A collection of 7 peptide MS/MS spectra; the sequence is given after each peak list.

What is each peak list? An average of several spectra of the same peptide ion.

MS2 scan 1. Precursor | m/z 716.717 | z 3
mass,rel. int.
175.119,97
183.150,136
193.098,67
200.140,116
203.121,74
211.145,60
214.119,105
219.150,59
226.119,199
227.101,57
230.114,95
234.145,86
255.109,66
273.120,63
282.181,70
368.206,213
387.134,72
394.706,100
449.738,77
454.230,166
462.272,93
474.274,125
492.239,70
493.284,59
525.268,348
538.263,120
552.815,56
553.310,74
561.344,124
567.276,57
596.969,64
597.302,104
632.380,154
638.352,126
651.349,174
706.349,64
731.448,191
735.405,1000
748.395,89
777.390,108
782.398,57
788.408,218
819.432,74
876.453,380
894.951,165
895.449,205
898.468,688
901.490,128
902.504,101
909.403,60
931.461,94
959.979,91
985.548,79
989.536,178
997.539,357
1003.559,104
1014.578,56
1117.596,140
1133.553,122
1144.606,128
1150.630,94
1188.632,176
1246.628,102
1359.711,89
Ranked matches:
- GYKLVAVGN[Deamidated]TFVYPIAGYSK 0.99
Explained intensity: 45%
Fragment matches:
| m/z | ion |
|---|---|
| 735.405 | y7 |
| 898.468 | y8 |
| 997.539 | y9 |
| 525.268 | y5 |
| 368.206 | y7++ |
| 731.448 | b7 |
| 454.230 | y4 |
| 632.380 | b6 |
| 183.150 | int. PI-CO |
| 1144.606 | y10 |
| 638.352 | y6 |
| 561.344 | b5 |
| 462.272 | b4 |
| 234.145 | y2 |
| 449.738 | y8++ |
| 282.181 | int. PIA |
| 193.098 | a2 |
| 211.145 | int. PI |

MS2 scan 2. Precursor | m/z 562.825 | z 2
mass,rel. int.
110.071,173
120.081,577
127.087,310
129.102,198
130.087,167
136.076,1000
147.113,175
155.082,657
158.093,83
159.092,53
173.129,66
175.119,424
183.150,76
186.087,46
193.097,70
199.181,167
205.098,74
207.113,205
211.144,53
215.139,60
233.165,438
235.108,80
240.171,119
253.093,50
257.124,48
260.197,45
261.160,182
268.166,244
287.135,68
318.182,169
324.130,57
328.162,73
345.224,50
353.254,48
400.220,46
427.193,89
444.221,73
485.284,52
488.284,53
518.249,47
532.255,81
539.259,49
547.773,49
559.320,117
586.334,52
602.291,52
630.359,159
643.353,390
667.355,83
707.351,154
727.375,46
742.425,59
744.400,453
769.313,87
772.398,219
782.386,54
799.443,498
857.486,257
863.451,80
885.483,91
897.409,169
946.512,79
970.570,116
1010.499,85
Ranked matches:
- GPLINAAALER 0.99
Explained intensity: 32%
Fragment matches:
| m/z | ion |
|---|---|
| 155.082 | b2 |
| 744.400 | y7 |
| 175.119 | y1 |
| 127.087 | a2 |
| 857.486 | y8 |
| 268.166 | b3 |
| 630.359 | y6 |
| 240.171 | a3 |
| 559.320 | y5 |
| 970.570 | y9 |
| 158.093 | y1-NH3 |
| 328.162 | int. NAAA |
| 287.135 | y2-NH3 |
| 488.284 | y4 |
| 257.124 | int. NAA |
| 727.375 | y7-NH3 |
| 400.220 | y3-NH3 |

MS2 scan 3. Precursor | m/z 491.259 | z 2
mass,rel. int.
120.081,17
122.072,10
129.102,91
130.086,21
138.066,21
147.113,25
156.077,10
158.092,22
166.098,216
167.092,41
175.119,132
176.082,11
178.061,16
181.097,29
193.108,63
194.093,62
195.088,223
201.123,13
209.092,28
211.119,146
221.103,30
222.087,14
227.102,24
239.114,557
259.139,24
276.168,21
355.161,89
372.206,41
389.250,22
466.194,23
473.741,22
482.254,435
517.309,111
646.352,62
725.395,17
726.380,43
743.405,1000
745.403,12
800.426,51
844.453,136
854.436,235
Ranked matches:
- HTPEQITR 0.99
Explained intensity: 71%
Fragment matches:
| m/z | ion |
|---|---|
| 743.405 | y6 |
| 239.114 | b2 |
| 482.254 | p-H2O++ |
| 211.119 | a2 |
| 844.453 | y7 |
| 175.119 | y1 |
| 517.309 | y4 |
| 355.161 | int. PEQ |
| 646.352 | y5 |
| 726.380 | y6-NH3 |
| 372.206 | y6++ |
| 221.103 | b2-H2O |
| 209.092 | int. PE-H2O |
| 227.102 | int. PE |
| 259.139 | y2-NH3 |
| 158.092 | y1-NH3 |
| 389.250 | y3 |
| 276.168 | y2 |
| 725.395 | y6-H2O |

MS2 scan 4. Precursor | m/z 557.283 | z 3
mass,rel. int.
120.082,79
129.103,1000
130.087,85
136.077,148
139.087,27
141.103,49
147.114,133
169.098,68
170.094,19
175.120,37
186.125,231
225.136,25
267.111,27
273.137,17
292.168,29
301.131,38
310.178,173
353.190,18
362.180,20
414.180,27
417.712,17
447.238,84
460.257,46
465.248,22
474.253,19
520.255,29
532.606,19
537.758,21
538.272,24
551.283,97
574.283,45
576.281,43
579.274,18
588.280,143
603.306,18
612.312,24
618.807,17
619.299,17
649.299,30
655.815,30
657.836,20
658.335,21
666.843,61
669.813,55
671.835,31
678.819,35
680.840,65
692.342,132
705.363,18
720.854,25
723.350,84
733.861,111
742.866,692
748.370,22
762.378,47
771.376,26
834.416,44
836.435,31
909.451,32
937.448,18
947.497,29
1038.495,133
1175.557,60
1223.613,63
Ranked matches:
- GKTFRDELFEHYK 0.99
Explained intensity: 79%
Fragment matches:
| m/z | ion |
|---|---|
| 129.103 | y1-H2O |
| 742.866 | y11++ |
| 186.125 | b2 |
| 310.178 | y2 |
| 136.077 | Imm-Y |
| 147.114 | y1 |
| 692.342 | y10++ |
| 733.861 | y11-H2O++ |
| 551.283 | p-H2O+++ |
| 130.087 | y1-NH3 |
| 723.350 | y5 |
| 447.238 | y3 |
| 120.082 | Imm-F |
| 169.098 | b2-NH3 |
| 680.840 | b11++ |
| 1223.613 | b10 |
| 762.378 | b12++ |
| 834.416 | b7 |
| 576.281 | y4 |
| 301.131 | int. HY |
| 671.835 | b11-H2O++ |
| 836.435 | y6 |
| 292.168 | y2-H2O |
| 947.497 | b8 |
| 520.255 | int. TFRD |
| 414.180 | int. FEH |
| 267.111 | int. EH |
| 538.272 | y12+++ |
| 612.312 | b10++ |
| 465.248 | b8-H2O++ |
| 362.180 | y5++ |
| 474.253 | b8++ |
| 603.306 | b10-H2O++ |
| 353.190 | b6++ |
| 273.137 | int. HY-CO |
| 619.299 | y9++ isotope |
| 618.807 | y9++ |
| 417.712 | b7++ |

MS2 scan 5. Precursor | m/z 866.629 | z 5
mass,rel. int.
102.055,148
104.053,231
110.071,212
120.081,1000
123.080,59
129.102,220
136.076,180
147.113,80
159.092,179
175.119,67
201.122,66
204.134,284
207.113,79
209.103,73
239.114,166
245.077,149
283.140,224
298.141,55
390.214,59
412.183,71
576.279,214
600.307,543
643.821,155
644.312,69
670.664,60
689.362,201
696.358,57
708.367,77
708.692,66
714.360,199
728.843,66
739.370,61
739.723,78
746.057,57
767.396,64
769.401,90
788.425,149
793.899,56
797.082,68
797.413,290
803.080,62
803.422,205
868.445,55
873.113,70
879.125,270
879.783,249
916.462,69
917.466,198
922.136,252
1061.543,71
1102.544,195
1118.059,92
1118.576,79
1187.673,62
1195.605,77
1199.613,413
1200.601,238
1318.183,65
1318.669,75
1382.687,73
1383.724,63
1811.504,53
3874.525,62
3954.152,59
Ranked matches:
- HTSFQIKPEQYN[Deamidated]IVGEHLLATLDEMFSPGQEVLDAWGK 0.90
Explained intensity: 71%
Fragment matches:
| m/z | ion |
|---|---|
| 120.081 | Imm-F |
| 600.307 | y11++ |
| 1199.613 | y11 |
| 204.134 | y2 |
| 1200.601 | y11 isotope |
| 104.053 | Imm-M |
| 283.140 | int. PGQ |
| 129.102 | y1-H2O |
| 576.279 | y5 |
| 110.071 | Imm-H |
| 803.422 | b21+++ |
| 689.362 | y6 |
| 714.360 | b6 |
| 917.466 | y8 |
| 1102.544 | y10 |
| 136.076 | Imm-Y |
| 159.092 | Imm-W |
| 239.114 | b2 |
| 643.821 | y12++ |
| 788.425 | y7 |
| 245.077 | int. DE |
| 102.055 | Imm-E |
| 147.113 | y1 |
| 1118.576 | b19++ |
| 1195.605 | b21-H2O++ |
| 708.367 | b18+++ |
| 1318.669 | b23++ |
| 412.183 | int. PGQE |
| 644.312 | y12++ isotope |
| 708.692 | b18+++ isotope |
| 728.843 | b12-H2O++ |
| 670.664 | b17+++ |
| 390.214 | y3 |
| 746.057 | b19+++ |
| 696.358 | b6-H2O |

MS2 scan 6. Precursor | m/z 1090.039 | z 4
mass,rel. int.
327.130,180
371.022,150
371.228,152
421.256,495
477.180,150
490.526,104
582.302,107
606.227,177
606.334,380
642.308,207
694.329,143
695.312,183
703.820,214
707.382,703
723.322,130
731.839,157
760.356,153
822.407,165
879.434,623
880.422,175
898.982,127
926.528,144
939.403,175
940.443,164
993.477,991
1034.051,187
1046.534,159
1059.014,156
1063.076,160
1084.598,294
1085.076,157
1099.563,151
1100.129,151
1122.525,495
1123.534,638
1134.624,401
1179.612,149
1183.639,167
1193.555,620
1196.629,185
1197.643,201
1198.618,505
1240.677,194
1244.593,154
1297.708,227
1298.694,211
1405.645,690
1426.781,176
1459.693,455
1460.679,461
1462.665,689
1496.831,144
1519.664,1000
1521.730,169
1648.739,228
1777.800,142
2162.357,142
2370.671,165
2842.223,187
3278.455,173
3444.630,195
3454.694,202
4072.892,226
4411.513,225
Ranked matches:
- GTVINDKGWQVVKPGTVATDTVVNTGAEGGPDAENGDTGQFVR 0.90
Explained intensity: 64%
Fragment matches:
| m/z | ion |
|---|---|
| 1519.664 | y15 |
| 993.477 | y9 |
| 707.382 | y6 |
| 1405.645 | y13 |
| 1462.665 | y14 |
| 1123.534 | y10 isotope |
| 879.434 | y8 |
| 1193.555 | y11 |
| 1198.618 | b11 |
| 1122.525 | y10 |
| 421.256 | y3 |
| 606.334 | y5 |
| 1084.598 | b21++ |
| 1648.739 | y16 |
| 1297.708 | b12 |
| 1298.694 | b12 isotope |
| 1240.677 | b24++ |
| 1034.051 | b20++ |
| 327.130 | int. GGPD |
| 880.422 | y8 isotope |
| 939.403 | y19++ |
| 1521.730 | y31-H2O++ |
| 1183.639 | b23++ |
| 822.407 | y7 |
| 731.839 | y14++ |
| 760.356 | y15++ |
| 371.228 | b4 |
| 1099.563 | b10 |
| 694.329 | y13-H2O++ |
| 723.322 | y14-NH3++ |
| 582.302 | b6-H2O |

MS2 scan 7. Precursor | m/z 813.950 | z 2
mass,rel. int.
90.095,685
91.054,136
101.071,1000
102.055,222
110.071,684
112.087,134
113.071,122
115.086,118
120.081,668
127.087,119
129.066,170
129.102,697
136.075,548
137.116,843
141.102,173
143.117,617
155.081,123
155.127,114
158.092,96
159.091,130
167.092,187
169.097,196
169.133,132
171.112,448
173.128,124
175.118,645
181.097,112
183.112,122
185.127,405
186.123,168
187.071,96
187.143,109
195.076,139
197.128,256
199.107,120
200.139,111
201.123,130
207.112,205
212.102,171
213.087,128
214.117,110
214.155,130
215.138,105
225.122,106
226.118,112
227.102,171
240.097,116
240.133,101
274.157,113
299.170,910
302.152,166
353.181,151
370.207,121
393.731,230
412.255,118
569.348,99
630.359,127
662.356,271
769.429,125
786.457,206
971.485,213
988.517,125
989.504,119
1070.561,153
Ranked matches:
- GIQLQVSDAELAARR 0.90
Explained intensity: 35%
Fragment matches:
| m/z | ion |
|---|---|
| 101.071 | Imm-Q |
| 299.170 | b3 |
| 175.118 | y1 |
| 143.117 | a2 |
| 171.112 | b2 |
| 393.731 | y7++ |
| 102.055 | Imm-E |
| 971.485 | y9-NH3 |
| 786.457 | y7 |
| 1070.561 | y10-NH3 |
| 112.087 | Imm-R-NH3 |
| 988.517 | y9 |
| 769.429 | y7-NH3 |
| 370.207 | int. QLQ |
| 412.255 | b4 |
| 569.348 | y5-NH3 |
| 158.092 | y1-NH3 |

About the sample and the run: The sample under study is from Escherichia coli. The technique used to fragment the peptides was HCD.